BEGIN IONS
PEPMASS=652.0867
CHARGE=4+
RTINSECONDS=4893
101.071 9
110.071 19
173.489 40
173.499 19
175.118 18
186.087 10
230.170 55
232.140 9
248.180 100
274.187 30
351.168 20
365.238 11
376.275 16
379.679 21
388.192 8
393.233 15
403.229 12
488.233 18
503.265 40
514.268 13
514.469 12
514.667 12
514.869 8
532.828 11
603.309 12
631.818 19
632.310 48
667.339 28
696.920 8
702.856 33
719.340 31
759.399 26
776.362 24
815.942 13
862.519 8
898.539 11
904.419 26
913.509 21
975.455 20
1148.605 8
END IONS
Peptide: EQADFAIEALAK[+229.1629]ATYERM[+15.9949]FR
Assignment confidence: 0.55
Next best: anything else 0.45
What each peak is: 230.170 -> intact tag, 904.419 -> b8, 759.399 -> y10++, 975.455 -> b9, 175.118 -> y1, 815.942 -> y11++, 101.071 -> Q immonium

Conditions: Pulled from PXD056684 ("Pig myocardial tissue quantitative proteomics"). Material from Sus scrofa domesticus was analysed. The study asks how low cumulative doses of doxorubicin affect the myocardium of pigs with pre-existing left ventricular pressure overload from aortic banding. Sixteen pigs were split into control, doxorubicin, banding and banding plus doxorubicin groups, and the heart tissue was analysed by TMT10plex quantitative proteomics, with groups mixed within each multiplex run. Experimental condition: strain: Large White; material: myocardial tissue. Proteolytic enzyme: trypsin. Note that the data were acquired on Orbitrap Fusion with HCD fragmentation.